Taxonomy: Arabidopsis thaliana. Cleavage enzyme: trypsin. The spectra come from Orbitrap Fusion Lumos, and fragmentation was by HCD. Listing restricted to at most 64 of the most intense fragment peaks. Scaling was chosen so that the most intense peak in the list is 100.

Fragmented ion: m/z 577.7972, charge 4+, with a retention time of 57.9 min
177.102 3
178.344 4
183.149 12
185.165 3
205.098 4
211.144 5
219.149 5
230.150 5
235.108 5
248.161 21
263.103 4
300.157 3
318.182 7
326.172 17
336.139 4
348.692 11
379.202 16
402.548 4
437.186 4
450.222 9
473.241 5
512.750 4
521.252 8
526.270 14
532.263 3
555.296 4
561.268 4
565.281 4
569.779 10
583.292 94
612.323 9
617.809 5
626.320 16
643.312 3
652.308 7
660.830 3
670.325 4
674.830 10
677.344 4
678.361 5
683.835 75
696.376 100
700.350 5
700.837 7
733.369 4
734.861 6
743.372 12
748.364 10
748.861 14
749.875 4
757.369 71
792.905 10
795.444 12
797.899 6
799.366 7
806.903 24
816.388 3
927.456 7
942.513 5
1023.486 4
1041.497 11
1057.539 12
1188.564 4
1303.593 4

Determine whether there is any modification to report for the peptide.
Negative.

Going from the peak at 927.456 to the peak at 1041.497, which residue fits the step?
That is a gap of 114.041, so it matches asparagine (N) (residue mass 114.043).

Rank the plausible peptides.
#1 GGSGGPKEEKNPIDFVLGFMTK (confidence 0.99)

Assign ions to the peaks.
m/z 177.102: int GF-CO
m/z 183.149: int PI-CO
m/z 205.098: int GF
m/z 211.144: int PI
m/z 230.150: y2-H2O
m/z 235.108: int DF-CO
m/z 248.161: y2
m/z 263.103: int DF
m/z 318.182: int LGF
m/z 326.172: int PID
m/z 336.139: int GFM
m/z 348.692: y6^2
m/z 379.202: y3
m/z 437.186: int GFMT
m/z 473.241: int PIDF
m/z 521.252: b11^2
m/z 526.270: y4
m/z 561.268: b12-NH3^2
m/z 565.281: y5-H2O
m/z 569.779: b12^2
m/z 583.292: y5
m/z 617.809: b13-NH3^2
m/z 626.320: b13^2
m/z 652.308: b8-H2O
m/z 674.830: b14-H2O^2
m/z 678.361: y6-H2O
m/z 683.835: b14^2
m/z 696.376: y6
m/z 748.364: b15-H2O^2
m/z 748.861: b15-NH3^2
m/z 757.369: b15^2
m/z 795.444: y7
m/z 797.899: b16-H2O^2
m/z 799.366: b9
m/z 806.903: b16^2
m/z 927.456: b10
m/z 942.513: y8
m/z 1023.486: b11-H2O
m/z 1041.497: b11
m/z 1057.539: y9